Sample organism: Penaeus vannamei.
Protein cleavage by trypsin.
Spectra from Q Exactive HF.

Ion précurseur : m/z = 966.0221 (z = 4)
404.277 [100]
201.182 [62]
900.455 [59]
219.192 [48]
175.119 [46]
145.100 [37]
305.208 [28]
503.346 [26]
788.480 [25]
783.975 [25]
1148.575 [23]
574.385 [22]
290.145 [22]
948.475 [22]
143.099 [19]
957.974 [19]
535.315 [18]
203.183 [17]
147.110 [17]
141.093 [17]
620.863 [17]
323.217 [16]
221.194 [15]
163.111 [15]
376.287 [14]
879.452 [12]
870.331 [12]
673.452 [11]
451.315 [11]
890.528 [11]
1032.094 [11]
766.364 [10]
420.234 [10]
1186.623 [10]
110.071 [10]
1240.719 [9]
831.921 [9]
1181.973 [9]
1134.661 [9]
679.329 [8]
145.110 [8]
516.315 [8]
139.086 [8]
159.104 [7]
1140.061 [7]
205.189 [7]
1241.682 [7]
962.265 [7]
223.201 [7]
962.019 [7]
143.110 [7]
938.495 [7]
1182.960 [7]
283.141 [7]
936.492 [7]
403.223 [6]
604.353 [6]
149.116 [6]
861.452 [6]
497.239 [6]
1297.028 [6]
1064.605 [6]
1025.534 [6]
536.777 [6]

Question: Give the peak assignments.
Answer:
* 175.119 = y1+ +R
* 403.223 = y3+ +VE
* 516.315 = y4+ +I
* 1240.719 = y7+ +K[iTRAQ8plex]YE
* 620.863 = y7++
* 831.921 = y10++ +FC[Carbamidomethyl]D
* 900.455 = y11++ +H
* 404.277 = b1+ +[iTRAQ8plex]-V
* 503.346 = b2+ +V
* 574.385 = b3+ +A
* 673.452 = b4+ +V
* 788.480 = b5+ +D
* 1134.661 = b8+ +FQA
* 783.975 = b9++ +K[iTRAQ8plex]
* 948.475 = y12-H2O++
* 376.287 = a1+
* 283.141 = internal PNA
* 110.071 = immonium H

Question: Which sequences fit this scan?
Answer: [iTRAQ8plex]-VVAVDFQAK[iTRAQ8plex]PNAVNHFC[Carbamidomethyl]DK[iTRAQ8plex]YEIVER 0.99

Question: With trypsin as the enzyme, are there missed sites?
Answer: It contains 1, located after K19.

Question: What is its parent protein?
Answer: protein-glutamine gamma-glutamyltransferase (B6CGM1), residues 54 to 78.

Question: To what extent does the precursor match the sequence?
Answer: The m/z calculates to 966.0276, so the error is -5.7 ppm.